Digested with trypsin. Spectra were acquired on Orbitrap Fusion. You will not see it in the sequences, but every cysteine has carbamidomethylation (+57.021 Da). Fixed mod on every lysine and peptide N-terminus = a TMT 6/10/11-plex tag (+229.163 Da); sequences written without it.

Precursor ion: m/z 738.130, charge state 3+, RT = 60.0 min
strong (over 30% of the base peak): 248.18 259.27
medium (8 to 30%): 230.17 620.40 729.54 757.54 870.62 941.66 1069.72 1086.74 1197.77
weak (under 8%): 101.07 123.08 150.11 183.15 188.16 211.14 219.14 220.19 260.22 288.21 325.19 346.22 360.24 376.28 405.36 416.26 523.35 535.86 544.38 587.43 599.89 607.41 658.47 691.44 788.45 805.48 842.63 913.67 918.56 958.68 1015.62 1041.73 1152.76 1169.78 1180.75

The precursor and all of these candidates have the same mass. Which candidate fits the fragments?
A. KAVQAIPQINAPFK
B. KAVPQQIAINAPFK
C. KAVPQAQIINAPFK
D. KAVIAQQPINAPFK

Choice D (KAVIAQQPINAPFK).

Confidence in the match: 99%
Assigned peaks:
ion	m/z
y(3)	620.40
b(6)	1069.72
b(3)	757.54
b(4)	870.62
b(5)	941.66
b(7)	1197.77
intact tag	230.17
a(3)	729.54
y(1)	376.28
b(2)	658.47
y(4)	691.44
a(7)	1169.78
y(7)	1015.62
y(5)	805.48
a(4)	842.63
y(2)	523.35
internal PI-CO	183.15
b(1)	587.43
internal PIN	325.19
b(7)-NH3	1180.75
y(4)++	346.22
y(5)-NH3	788.45
imm Q	101.07
y(6)	918.56
internal PI	211.14